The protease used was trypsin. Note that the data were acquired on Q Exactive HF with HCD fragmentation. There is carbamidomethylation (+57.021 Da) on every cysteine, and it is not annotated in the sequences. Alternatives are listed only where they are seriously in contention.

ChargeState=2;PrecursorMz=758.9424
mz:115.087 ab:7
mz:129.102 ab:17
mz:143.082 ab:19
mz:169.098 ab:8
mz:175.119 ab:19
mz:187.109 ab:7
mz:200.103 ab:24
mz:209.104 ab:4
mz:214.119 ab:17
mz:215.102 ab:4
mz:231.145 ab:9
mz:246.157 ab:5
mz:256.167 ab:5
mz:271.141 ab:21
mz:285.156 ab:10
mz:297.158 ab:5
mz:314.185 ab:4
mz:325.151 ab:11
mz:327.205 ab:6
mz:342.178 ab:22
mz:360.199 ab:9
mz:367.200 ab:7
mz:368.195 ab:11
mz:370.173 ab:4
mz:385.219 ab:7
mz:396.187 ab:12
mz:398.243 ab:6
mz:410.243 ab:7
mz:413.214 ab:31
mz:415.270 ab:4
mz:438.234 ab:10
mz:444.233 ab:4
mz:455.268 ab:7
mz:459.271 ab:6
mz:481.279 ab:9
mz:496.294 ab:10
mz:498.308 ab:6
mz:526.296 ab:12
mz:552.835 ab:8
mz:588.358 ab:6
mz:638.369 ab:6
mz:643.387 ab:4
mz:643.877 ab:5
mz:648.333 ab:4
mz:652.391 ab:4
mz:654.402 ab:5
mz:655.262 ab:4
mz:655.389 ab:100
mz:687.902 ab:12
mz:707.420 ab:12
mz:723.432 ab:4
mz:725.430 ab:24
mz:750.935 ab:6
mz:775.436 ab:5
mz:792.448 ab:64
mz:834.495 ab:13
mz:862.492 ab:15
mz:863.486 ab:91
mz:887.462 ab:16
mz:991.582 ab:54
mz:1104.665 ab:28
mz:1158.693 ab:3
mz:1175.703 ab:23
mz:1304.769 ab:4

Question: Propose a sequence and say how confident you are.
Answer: AAAQALKAHPVVNAR
P(correct): 0.99

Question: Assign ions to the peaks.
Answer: y1 +R 175.119; y2 +A 246.157; y3 +N 360.199; y4 +V 459.271; y6 +PV 655.389; y7 +H 792.448; y8 +A 863.486; y9 +K 991.582; y9^2 496.294; y10 +L 1104.665; y10^2 552.835; y11 +A 1175.703; y11^2 588.358; y12^2 +Q 652.391; y13^2 +A 687.902; b2 +AA 143.082; b3 +A 214.119; b4 +Q 342.178; b5 +A 413.214; b6 +L 526.296; b8 +KA 725.430; b9 +H 862.492; y6-17 638.369; y12-17^2 643.877; b4-17 325.151; b5-17 396.187; b8-18 707.420; a2 115.087; a4 314.185; a5 385.219; a6 498.308; a9 834.495; internal-AQ 200.103; internal-AH 209.104; internal-AAQ 271.141; internal-VNA 285.156; internal-PVVN 410.243; internal-PVVNA 481.279

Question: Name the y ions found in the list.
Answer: y1, y2, y3, y4, y6, y7, y8, y9, y10, y11, y12 and y13.

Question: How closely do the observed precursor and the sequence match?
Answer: Referenced to the computed m/z of 758.9390, the error is +4.5 ppm.